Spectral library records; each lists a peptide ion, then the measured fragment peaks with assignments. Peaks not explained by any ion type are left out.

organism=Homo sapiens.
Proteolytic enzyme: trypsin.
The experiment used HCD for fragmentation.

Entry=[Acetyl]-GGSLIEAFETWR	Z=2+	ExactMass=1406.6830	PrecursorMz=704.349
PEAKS
120.081 [3.3] (F immonium)
129.066 [1.0] (a_2)
157.061 [3.4] (b_2)
158.092 [2.7] (y_1-NH3)
159.091 [2.6] (W immonium)
175.119 [15.2] (y_1)
199.180 [5.1] (internal LI-CO)
215.139 [4.0] (internal IE-CO)
216.098 [19.2] (a_3)
226.082 [100.0] (b_3-H2O)
227.175 [2.5] (internal LI)
243.133 [4.8] (internal IE)
244.093 [52.0] (b_3)
260.139 [1.9] (internal TW-CO)
277.118 [2.0] (internal FE)
288.134 [3.0] (internal TW)
314.171 [2.4] (internal IEA)
329.182 [8.8] (a_4)
339.166 [83.0] (b_4-H2O)
344.171 [5.1] (y_2-NH3)
356.219 [1.6] (internal LIE)
357.176 [55.6] (b_4)
360.155 [1.0] (internal FET-H2O)
361.198 [15.9] (y_2)
378.166 [1.1] (internal FET)
444.235 [1.3] (y_3-H2O)
445.219 [2.4] (y_3-NH3)
452.250 [1.1] (b_5-H2O)
462.246 [23.1] (y_3)
470.261 [16.0] (b_5)
573.278 [2.8] (y_4-H2O)
591.288 [17.3] (y_4)
599.304 [4.8] (b_6)
670.340 [1.1] (b_7)
720.344 [1.0] (y_5-H2O)
721.333 [1.2] (y_5-NH3)
738.356 [20.6] (y_5)
791.382 [1.5] (y_6-H2O)
809.393 [23.1] (y_6)
920.426 [5.8] (y_7-H2O)
938.436 [28.2] (y_7)
1051.520 [13.7] (y_8)
1164.608 [1.1] (y_9)
$$$$
How sure: firm, 99%

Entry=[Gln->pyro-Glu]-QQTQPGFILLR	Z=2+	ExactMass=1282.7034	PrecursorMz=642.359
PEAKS
120.082 [2.7] (F immonium)
175.119 [13.1] (y_1)
212.103 [8.0] (a_2)
222.088 [1.5] (b_2-H2O)
240.098 [20.1] (b_2)
288.202 [2.1] (y_2)
323.136 [11.4] (b_3-H2O)
340.161 [12.7] (internal QTQ-H2O)
341.147 [10.6] (b_3)
358.171 [2.9] (internal QTQ)
401.286 [9.0] (y_3)
408.263 [2.1] (y_7++)
451.197 [7.6] (b_4-H2O)
514.372 [7.4] (y_4)
661.450 [2.1] (y_5)
718.460 [8.2] (y_6)
815.514 [100.0] (y_7)
926.542 [2.9] (y_8-NH3)
$$$$
How sure: firm, 99%

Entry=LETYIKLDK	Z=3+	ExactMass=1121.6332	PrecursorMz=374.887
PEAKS
129.103 [20.2] (y_1-H2O)
130.087 [7.0] (y_1-NH3)
136.076 [27.6] (Y immonium)
147.113 [14.7] (y_1)
215.140 [36.6] (a_2)
237.125 [26.9] (internal TY-CO)
242.187 [4.2] (internal IK)
243.135 [29.2] (b_2)
265.118 [13.0] (internal TY)
357.217 [3.7] (y_3-H2O)
368.882 [11.3] (precursor-H2O+++)
390.238 [14.0] (y_6++)
440.763 [63.2] (y_7++)
485.305 [4.2] (y_4-H2O)
496.279 [100.0] (y_8-H2O++)
503.321 [22.4] (y_4)
505.283 [47.6] (y_8++)
616.403 [37.2] (y_5)
779.468 [16.2] (y_6)
$$$$
How sure: firm, 99%

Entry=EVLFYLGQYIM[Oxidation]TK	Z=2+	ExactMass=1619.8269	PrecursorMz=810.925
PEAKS
120.081 [39.1] (F immonium)
129.103 [4.6] (y_1-H2O)
136.076 [15.1] (Y immonium)
147.113 [3.7] (y_1)
185.165 [4.5] (internal VL-CO)
201.124 [62.4] (a_2)
211.108 [13.0] (b_2-H2O)
213.161 [13.2] (internal VL)
229.119 [100.0] (b_2)
233.166 [16.6] (internal LF-CO)
248.162 [9.1] (y_2)
249.161 [12.7] (internal YL-CO)
261.160 [18.7] (internal LF)
277.156 [4.0] (internal YL)
283.144 [14.0] (internal FY-CO)
311.141 [11.2] (internal FY)
324.192 [32.1] (b_3-H2O)
331.199 [10.9] (y_3-CH4SO)
342.203 [55.3] (b_3)
377.187 [4.2] (y_3-H2O)
395.197 [38.9] (y_3)
424.226 [20.6] (internal LFY)
461.275 [3.9] (a_4)
462.235 [5.8] (internal YLGQ)
471.264 [20.1] (b_4-H2O)
489.272 [16.3] (b_4)
508.283 [20.8] (y_4)
624.345 [5.6] (a_5)
634.319 [4.7] (b_5-H2O)
652.332 [5.7] (b_5)
671.345 [25.1] (y_5)
792.429 [39.8] (y_7-CH4SO)
799.405 [12.8] (y_6)
856.426 [99.5] (y_7)
905.509 [26.4] (y_8-CH4SO)
969.511 [64.1] (y_8)
1068.573 [28.6] (y_9-CH4SO)
1132.576 [54.4] (y_9)
1215.642 [14.7] (y_10-CH4SO)
1279.634 [24.4] (y_10)
1280.648 [26.9] (y_10 M+1)
1328.725 [4.0] (y_11-CH4SO)
1392.728 [4.9] (y_11)
$$$$
How sure: firm, 99%